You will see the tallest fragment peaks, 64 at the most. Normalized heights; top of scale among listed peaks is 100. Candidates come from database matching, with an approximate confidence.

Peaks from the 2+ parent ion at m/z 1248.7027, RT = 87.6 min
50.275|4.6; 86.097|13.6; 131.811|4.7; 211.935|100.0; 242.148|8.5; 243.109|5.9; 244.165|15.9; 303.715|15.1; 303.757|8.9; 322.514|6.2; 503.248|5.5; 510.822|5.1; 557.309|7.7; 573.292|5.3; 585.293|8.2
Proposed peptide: SALQNAASVSALLLTTEAVVAELPK [0.60]; or other [0.40]
Observed mass: 2495.391 Da
Ions assigned: y2 = 244.165, b6 = 585.293, imm L/I = 86.097

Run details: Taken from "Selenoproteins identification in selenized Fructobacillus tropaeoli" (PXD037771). Sample source (organism): Fructobacillus tropaeoli. Conditions of this sample: strain: CRL 2034; material: cell-free extract; medium: MRSf; time: 24 h growth; extract: size-exclusion chromatography selenium peak fraction, trypsin digest. Proteins were cut into peptides with trypsin. Data were collected with HCD fragmentation on Q Exactive HF.